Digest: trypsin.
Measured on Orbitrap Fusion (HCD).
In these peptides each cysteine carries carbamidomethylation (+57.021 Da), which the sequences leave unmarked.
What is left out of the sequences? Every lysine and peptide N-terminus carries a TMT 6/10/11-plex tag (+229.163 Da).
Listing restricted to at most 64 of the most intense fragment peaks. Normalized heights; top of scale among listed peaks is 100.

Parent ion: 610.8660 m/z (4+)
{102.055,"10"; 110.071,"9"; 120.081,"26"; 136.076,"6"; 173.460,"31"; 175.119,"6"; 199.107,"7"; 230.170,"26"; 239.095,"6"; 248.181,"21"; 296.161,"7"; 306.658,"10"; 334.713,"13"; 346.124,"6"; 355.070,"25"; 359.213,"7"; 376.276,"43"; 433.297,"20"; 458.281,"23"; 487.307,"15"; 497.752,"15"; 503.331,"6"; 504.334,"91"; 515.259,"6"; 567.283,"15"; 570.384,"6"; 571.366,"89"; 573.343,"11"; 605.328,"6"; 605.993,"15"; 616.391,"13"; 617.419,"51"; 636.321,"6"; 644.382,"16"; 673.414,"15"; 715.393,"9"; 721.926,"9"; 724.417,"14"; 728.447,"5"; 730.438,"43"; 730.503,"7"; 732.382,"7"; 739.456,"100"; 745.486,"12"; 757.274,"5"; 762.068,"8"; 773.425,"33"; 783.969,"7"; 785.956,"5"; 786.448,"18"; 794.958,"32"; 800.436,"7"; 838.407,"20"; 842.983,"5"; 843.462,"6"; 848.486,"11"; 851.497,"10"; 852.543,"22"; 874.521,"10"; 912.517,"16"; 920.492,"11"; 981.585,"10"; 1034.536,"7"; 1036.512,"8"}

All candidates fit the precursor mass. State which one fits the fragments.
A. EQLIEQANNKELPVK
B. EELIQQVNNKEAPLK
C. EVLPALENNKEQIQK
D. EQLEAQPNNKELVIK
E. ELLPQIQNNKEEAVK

It is C, EVLPALENNKEQIQK. b and y ions that find a matching peak: 2 for A, 2 for B, 18 for C, 3 for D and 2 for E.

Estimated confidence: 99%
Annotation:
* 102.055 = imm. E
* 230.170 = tag ion
* 359.213 = b1
* 376.276 = y1
* 458.281 = b2
* 487.307 = y2-NH3
* 504.334 = y2
* 571.366 = b3
* 616.391 = y6^2+
* 617.419 = y3
* 673.414 = y7^2+
* 715.393 = ENNK internal
* 721.926 = y8-NH3^2+
* 728.447 = y4-NH3
* 730.438 = y8^2+
* 739.456 = b5
* 783.969 = b10^2+
* 785.956 = y9-H2O^2+
* 786.448 = y9-NH3^2+
* 794.958 = y9^2+
* 842.983 = y10-NH3^2+
* 848.486 = b11^2+
* 851.497 = y10^2+
* 852.543 = b6
* 874.521 = y5
* 912.517 = b12^2+
* 981.585 = b7